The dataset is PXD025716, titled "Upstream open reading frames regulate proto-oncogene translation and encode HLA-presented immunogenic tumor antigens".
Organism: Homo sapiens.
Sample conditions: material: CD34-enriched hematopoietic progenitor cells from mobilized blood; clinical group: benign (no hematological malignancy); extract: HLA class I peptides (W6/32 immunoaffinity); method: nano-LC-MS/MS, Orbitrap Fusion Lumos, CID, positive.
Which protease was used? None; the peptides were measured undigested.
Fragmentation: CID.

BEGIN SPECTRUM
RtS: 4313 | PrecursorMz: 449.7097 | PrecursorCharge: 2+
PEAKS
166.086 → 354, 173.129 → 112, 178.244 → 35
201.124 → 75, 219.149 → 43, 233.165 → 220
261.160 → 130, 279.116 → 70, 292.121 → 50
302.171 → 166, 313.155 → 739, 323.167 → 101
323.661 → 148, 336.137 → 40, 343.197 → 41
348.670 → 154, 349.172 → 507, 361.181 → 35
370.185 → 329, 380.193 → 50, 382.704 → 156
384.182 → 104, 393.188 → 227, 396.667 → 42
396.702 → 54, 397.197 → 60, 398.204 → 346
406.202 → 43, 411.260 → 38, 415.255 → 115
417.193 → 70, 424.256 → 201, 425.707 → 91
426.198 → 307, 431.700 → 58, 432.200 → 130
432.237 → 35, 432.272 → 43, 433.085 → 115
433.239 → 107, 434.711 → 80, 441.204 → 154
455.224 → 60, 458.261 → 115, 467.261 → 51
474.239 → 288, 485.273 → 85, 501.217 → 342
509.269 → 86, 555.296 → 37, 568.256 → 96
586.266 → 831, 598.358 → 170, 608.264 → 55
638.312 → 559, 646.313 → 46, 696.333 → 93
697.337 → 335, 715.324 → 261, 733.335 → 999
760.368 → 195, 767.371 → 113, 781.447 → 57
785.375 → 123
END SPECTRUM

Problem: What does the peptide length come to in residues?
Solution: Residues: 9.

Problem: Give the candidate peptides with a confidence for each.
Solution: AAGPTGMFF
Probability correct: 99%

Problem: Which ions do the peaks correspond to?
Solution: y(1) = 166.086; y(2) = 313.155; GMF internal = 336.137; b(5)-H2O = 380.193; b(5) = 398.204; b(6) = 455.224; y(4) = 501.217; b(7)-H2O = 568.256; b(7) = 586.266; b(8)-H2O = 715.324; b(8) = 733.335

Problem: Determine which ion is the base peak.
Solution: What appears at m/z 733.335 is b(8), namely the first 8 residues (AAGPTGMF), charge 1+.

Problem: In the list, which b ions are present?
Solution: b5, b6, b7 and b8.